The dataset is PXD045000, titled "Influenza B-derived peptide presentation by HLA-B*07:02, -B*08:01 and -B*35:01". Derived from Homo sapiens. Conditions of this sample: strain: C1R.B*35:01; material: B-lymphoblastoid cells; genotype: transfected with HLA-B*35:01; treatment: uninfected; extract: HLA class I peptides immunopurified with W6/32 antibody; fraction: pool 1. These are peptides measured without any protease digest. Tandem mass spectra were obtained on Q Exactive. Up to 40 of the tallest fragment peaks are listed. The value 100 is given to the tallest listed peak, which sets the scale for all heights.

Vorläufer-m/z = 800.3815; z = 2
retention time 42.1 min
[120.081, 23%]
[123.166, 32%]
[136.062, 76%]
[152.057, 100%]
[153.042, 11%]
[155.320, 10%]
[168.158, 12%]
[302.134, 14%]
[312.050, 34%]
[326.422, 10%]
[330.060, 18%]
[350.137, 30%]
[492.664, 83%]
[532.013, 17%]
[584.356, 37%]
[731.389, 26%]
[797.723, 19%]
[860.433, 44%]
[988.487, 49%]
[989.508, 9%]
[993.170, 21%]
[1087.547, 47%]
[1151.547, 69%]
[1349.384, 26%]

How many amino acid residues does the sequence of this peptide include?
Length: 13 residues.

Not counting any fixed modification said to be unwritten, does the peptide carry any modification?
Yes, list oxidation on M8.

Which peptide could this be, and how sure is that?
FSDVYQEM[Oxidation]PAQLR - 0.99

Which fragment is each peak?
120.081 [F immonium], 302.134 [SDV internal], 350.137 [b3], 584.356 [y5], 731.389 [y6], 860.433 [y7], 988.487 [y8], 1151.547 [y9]

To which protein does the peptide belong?
2-oxoisovalerate dehydrogenase subunit alpha, mitochondrial (BCKDHA, P12694), residues 409 to 421.

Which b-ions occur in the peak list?
b3.

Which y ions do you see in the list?
y5, y6, y7, y8 and y9.